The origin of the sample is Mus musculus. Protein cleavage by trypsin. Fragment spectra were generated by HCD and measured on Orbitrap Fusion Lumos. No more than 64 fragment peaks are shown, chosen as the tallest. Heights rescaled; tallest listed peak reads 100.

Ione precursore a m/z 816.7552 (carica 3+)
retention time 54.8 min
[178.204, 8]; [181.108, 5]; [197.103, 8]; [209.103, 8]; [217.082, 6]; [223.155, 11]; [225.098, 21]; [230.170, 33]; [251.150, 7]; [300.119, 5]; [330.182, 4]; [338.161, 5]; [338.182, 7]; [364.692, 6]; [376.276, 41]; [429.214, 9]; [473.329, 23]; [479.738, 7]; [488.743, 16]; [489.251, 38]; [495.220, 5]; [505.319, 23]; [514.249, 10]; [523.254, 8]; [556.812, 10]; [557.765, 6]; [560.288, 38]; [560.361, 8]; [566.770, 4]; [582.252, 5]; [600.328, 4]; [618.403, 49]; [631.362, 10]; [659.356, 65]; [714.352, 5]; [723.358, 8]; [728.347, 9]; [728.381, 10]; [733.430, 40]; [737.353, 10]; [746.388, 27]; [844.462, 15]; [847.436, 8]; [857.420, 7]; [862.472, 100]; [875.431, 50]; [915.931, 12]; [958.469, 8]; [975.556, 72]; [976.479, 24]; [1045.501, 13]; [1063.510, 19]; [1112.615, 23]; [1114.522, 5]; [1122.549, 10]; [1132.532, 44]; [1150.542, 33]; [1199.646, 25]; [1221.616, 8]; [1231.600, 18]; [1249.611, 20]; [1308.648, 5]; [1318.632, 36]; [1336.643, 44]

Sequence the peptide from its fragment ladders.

The precursor's neutral mass is 2447.244 Da, given m/z 816.7552 and charge 3+.

y series, C-terminal residue first, counted from water plus a proton (19.018):
y1 376.276: +357.258 = K(+229.16)
y2 505.319: +129.043 = E
y3 618.403: +113.084 = L/I
y4 733.430: +115.027 = D
y5 862.472: +129.042 = E
y6 975.556: +113.084 = L/I
y7 1112.615: +137.059 = H
y8 1199.646: +87.031 = S
From the last y ion to the intact peptide (MH+): 1248.61 = a stretch of undetermined residues

Beginning at a proton (1.007), read the b ions from the N-terminus:
b ion 489.251: +488.244 = a gap, perhaps C(+57.02) + V, or M + Q, after taking off the terminal +229.16
b ion 560.288: +71.037 = A
b ion 659.356: +99.068 = V
b ion 746.388: +87.032 = S
b ion 875.431: +129.043 = E
b ion 976.479: +101.048 = T
b ion 1063.510: +87.031 = S
b ion 1150.542: +87.032 = S
b ion 1249.611: +99.069 = V
b ion 1336.643: +87.032 = S

That gives [gap 488.244]AVSETSSVSHLEDLEK[TMT6plex]; these steps do not settle the rest. Each L may be isoleucine.

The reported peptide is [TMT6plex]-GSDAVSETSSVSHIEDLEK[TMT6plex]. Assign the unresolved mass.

Gap 488.244 -> [TMT6plex]-GSD (488.243)
The whole peptide comes to 2447.243 Da, against 2447.244 measured.

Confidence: almost certain
Assigned peaks: 376.276 = y1 +K[TMT6plex], 505.319 = y2 +E, 618.403 = y3 +L, 733.430 = y4 +D, 862.472 = y5 +E, 975.556 = y6 +I, 1112.615 = y7 +H, 556.812 = y7^2+, 1199.646 = y8 +S, 600.328 = y8^2+, 489.251 = b3 +[TMT6plex]-GSD, 560.288 = b4 +A, 659.356 = b5 +V, 746.388 = b6 +S, 875.431 = b7 +E, 976.479 = b8 +T, 1063.510 = b9 +S, 1150.542 = b10 +S, 1249.611 = b11 +V, 1336.643 = b12 +S, 737.353 = b13^2+ +H, 915.931 = b16^2+ +IED, 844.462 = y5-18, 728.381 = b6-18, 857.420 = b7-18, 958.469 = b8-18, 1045.501 = b9-18, 1132.532 = b10-18, 1231.600 = b11-18, 1318.632 = b12-18, 728.347 = b13-18^2+, 631.362 = a5, 847.436 = a7, 1122.549 = a10, 1221.616 = a11, 1308.648 = a12, 197.103 = internal SH-28, 217.082 = internal SE, 223.155 = internal HI-28, 225.098 = internal SH, 251.150 = internal HI, 338.182 = internal SHI, 495.220 = internal HIED, 230.170 = intact tag